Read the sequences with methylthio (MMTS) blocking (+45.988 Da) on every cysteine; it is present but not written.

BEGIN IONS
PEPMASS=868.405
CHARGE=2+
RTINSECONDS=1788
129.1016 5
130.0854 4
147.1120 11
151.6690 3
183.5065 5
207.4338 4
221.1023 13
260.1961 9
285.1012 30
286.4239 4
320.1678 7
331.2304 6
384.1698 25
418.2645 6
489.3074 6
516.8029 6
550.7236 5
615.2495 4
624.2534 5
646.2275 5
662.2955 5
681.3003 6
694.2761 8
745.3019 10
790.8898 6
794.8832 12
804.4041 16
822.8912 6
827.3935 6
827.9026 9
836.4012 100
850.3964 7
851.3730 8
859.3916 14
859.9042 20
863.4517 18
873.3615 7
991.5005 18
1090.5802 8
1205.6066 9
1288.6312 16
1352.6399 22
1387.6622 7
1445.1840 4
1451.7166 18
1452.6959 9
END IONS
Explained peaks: 147.11 is y1; 260.20 is y2; 331.23 is y3; 418.26 is y4; 489.31 is y5; 863.45 is y9; 991.50 is y10; 1090.58 is y11; 1205.61 is y12; 1352.64 is y13; 1451.72 is y14; 794.88 is y15 2+; 285.10 is b2; 384.17 is b3; 646.23 is b5; 745.30 is b6; 873.36 is b7; 624.25 is b11 2+; 129.10 is y1-H2O; 130.09 is y1-NH3; 1288.63 is y13-CH4SO; 221.10 is b2-CH4SO; 681.30 is b6-CH4SO; 550.72 is b10-H2O 2+; 615.25 is b11-H2O 2+; 694.28 is b13-H2O 2+; 836.40 is precursor-CH4SO 2+; 859.39 is precursor-H2O 2+; 859.90 is precursor-NH3 2+
Best hit: M[Oxidation]HVM[Oxidation]DVQGSTEASAIK - 0.99
PTMs: oxidation on M1 and oxidation on M4
Molecular formula: C70H118N20O27S2
Share of listed intensity explained: 79%
Bond coverage: 12 of 15
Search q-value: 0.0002
Order taken from the database: G8-E11

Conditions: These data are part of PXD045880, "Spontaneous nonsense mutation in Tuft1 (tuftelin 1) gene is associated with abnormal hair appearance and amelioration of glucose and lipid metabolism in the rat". Sample origin: Rattus norvegicus. Sample conditions: strain: BXH6 recombinant inbred; material: liver; genotype: Tuft1 nonsense mutant. The digest was prepared with trypsin. Data were collected with HCD fragmentation on Orbitrap Exploris 480.